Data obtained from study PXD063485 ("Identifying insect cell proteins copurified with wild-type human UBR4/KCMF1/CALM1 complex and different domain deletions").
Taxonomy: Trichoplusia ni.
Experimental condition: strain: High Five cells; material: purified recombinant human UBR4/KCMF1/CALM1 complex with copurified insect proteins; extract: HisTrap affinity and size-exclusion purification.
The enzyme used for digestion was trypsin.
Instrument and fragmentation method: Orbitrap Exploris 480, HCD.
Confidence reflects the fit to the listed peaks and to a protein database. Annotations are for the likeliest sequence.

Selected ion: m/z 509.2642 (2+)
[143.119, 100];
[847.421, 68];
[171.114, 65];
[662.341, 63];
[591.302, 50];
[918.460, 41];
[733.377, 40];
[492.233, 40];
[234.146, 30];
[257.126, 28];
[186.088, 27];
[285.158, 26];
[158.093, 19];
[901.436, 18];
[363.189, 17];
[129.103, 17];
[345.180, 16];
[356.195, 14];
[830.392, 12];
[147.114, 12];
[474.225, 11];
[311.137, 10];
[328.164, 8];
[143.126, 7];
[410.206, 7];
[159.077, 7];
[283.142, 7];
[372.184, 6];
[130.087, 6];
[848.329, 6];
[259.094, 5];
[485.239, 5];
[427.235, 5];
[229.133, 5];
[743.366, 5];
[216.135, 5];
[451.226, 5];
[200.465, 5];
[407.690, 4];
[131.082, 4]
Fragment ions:
- y1 +K, 147.11
- y2 +S, 234.15
- y3 +E, 363.19
- y4 +E, 492.23
- y5 +V, 591.30
- y6 +A, 662.34
- y7 +A, 733.38
- y8 +N, 847.42
- y9 +A, 918.46
- b2 +VA, 171.11
- b3 +N, 285.16
- b4 +A, 356.20
- b5 +A, 427.24
- y1-H2O, 129.10
- y1-NH3, 130.09
- y2-H2O, 216.14
- y3-H2O, 345.18
- y4-H2O, 474.23
- y8-NH3, 830.39
- y9-NH3, 901.44
- b5-NH3, 410.21
- a2, 143.12
- AN-CO internal, 158.09
- AN internal, 186.09
- ANA internal, 257.13
- EE internal, 259.09
- ANAA internal, 328.16
Putative peptide: VANAAVEESK 0.99
Molecular formula: C42H72N12O17
Calculated monoisotopic mass: 1016.5138 Da
Matched intensity: 91%
Backbone bonds with an ion: 9 of 9
Source protein: Perilipin-4-like isoform X1 (LOC113502218, A0A7E5WFK9)
Protein's organism: Trichoplusia ni